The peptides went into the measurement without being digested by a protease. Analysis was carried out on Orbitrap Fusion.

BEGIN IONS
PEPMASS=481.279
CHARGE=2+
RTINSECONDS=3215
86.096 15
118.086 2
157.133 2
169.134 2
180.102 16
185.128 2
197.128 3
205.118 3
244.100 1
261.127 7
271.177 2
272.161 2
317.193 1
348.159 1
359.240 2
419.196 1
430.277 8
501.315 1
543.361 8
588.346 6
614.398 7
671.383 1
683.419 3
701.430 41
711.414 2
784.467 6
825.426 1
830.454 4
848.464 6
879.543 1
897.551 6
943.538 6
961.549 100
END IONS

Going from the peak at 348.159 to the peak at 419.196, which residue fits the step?
The residue matching the gap of 71.037 is alanine (A), residue mass 71.037.

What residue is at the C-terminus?
L/I = leucine or isoleucine.

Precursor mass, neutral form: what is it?
Taking the proton mass 1.00728 off the m/z and then multiplying by 2 gives 960.543 Da.

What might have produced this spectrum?
LM[Oxidation]SALAARL, confident

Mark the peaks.
359.240	y3
430.277	y4
543.361	y5
614.398	y6
701.430	y7
848.464	y8
261.127	b2
348.159	b3
419.196	b4
830.454	b8
271.177	y2-NH3
683.419	y7-H2O
784.467	y8-CH4SO
197.128	b2-CH4SO
961.549	parent
272.161	internal SAL
86.096	Imm-L/I